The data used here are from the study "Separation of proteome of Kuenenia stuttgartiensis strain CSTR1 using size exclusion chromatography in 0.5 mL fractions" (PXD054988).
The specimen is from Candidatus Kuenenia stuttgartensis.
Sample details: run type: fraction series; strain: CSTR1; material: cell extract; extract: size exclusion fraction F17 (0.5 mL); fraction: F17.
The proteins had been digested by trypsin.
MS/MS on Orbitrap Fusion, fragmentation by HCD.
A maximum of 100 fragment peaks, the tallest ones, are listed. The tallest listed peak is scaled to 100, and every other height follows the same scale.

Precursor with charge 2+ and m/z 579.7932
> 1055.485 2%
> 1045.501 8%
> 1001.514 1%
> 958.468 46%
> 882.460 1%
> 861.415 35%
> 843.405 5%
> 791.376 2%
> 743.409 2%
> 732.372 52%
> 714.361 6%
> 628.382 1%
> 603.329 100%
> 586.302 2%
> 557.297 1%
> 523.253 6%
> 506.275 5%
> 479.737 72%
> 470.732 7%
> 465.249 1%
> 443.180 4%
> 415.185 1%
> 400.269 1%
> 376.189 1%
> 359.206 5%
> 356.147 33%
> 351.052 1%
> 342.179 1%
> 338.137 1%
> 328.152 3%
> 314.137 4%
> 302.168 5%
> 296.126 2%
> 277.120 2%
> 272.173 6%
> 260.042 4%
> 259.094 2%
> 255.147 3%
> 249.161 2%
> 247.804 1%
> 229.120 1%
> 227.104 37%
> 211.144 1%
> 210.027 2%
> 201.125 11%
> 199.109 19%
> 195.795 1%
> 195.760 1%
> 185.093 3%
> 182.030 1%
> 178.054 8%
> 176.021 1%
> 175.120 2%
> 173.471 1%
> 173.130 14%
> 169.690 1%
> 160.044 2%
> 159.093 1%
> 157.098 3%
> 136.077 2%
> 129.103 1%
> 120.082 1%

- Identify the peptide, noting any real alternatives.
  ISPEEPFSPR 99%

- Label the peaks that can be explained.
  120.082 → imm F
157.098 → internal SP-CO
173.130 → a2+
175.120 → y1+
185.093 → internal SP
199.109 → internal PE-CO
201.125 → b2+
227.104 → internal PE
255.147 → y2-NH3+
259.094 → internal EE
272.173 → y2+
296.126 → internal SPE-H2O
302.168 → y5++
314.137 → internal SPE
338.137 → internal PEE-H2O
342.179 → y3-NH3+
356.147 → internal PEE
359.206 → y3+
443.180 → internal SPEE
470.732 → y8-H2O++
479.737 → y8++
506.275 → y4+
523.253 → y9++
586.302 → y5-NH3+
603.329 → y5+
714.361 → y6-H2O+
732.372 → y6+
843.405 → y7-H2O+
861.415 → y7+
958.468 → y8+
1045.501 → y9+

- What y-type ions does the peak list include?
  y1, y2, y3, y4, y5, y6, y7, y8 and y9.

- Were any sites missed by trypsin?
  Zero missed sites.

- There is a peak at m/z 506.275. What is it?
  The peak at m/z 506.275 comes from y4+, that is, the last 4 residues (FSPR), charge 1+.